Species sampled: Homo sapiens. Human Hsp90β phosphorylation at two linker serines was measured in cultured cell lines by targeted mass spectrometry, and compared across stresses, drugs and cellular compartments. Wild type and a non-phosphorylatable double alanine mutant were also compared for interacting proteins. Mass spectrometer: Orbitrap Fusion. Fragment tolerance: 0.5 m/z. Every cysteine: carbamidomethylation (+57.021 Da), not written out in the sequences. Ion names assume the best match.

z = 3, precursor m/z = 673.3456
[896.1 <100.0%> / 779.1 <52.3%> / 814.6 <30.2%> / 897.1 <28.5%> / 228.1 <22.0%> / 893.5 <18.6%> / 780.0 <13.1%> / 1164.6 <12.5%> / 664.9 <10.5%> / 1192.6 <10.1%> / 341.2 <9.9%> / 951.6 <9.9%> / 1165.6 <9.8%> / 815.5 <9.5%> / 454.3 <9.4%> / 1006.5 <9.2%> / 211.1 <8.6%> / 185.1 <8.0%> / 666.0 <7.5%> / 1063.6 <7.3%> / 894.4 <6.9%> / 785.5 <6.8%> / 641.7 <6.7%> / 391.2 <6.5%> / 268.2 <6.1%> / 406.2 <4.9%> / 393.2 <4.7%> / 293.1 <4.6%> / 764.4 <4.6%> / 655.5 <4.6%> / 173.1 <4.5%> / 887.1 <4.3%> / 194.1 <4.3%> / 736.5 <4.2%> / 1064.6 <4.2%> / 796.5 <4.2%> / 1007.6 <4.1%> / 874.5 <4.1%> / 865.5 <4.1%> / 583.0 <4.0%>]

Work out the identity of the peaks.
185.1 y1+ +R[Label:13C(6)15N(4)], 194.1 y3++ +TT, 785.5 y7+, 393.2 y7++, 1164.6 y11+, 583.0 y11++, 779.1 y14++ +PER[Label:13C(6)15N(4)], 814.6 y15++ +A, 896.1 y16++ +Y, 228.1 b2+ +VQ, 391.2 b3+ +Y, 951.6 b8+, 268.2 y2-H2O+, 887.1 y16-H2O++, 211.1 b2-NH3+, 1165.6 y11+ M+1

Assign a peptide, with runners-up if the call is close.
VQYAPER[Label:13C(6)15N(4)]PGPQPTAETTR[Label:13C(6)15N(4)]
Estimated confidence: 99%

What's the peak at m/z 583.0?
Peak m/z 583.0 -> y11++: the last 11 residues (PGPQPTAETTR), charge 2+.

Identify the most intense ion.
The ion y16++ gives the peak at m/z 896.1; it corresponds to the last 16 residues (YAPERPGPQPTAETTR), charge 2+.

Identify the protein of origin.
Beta-arrestin-1 (ARRB1, P49407), residues 171 to 188.

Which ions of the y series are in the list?
y1, y3, y7, y11, y14, y15 and y16.